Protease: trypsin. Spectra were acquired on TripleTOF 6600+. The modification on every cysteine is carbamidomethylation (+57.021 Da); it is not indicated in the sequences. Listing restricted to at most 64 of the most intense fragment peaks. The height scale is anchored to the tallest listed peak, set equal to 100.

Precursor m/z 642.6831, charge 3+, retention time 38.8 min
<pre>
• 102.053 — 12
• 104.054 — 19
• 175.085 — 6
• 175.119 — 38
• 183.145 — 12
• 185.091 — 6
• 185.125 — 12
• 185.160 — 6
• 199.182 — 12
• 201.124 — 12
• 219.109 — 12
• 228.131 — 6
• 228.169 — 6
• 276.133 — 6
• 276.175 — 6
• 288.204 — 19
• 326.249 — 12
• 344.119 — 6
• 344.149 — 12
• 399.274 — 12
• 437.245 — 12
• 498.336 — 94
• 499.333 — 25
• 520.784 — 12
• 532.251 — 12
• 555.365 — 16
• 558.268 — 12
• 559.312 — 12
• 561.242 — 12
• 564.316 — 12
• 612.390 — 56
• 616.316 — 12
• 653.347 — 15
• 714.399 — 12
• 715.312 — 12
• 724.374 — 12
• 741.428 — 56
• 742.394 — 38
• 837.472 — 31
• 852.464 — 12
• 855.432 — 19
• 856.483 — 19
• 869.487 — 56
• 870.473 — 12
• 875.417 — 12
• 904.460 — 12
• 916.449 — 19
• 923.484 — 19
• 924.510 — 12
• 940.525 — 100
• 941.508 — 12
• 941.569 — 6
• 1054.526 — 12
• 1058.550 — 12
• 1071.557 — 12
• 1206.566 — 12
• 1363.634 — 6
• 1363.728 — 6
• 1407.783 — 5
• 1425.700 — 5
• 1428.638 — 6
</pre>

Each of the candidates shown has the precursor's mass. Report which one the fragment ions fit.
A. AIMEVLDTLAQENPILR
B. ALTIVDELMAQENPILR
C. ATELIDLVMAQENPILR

B
Counting the matched b and y ions gives 8 for A, 10 for B and 8 for C.

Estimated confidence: 0.99
Interpreted peaks:
940.53	y8
498.34	b5
612.39	y5
741.43	y6
869.49	y7
175.12	y1
742.39	b7
837.47	b8-H2O
923.48	y8-NH3
104.05	immonium M
288.20	y2
185.13	b2
344.15	internal VDE
724.37	b7-H2O
852.46	y7-NH3
1054.53	y9-NH3
1071.56	y9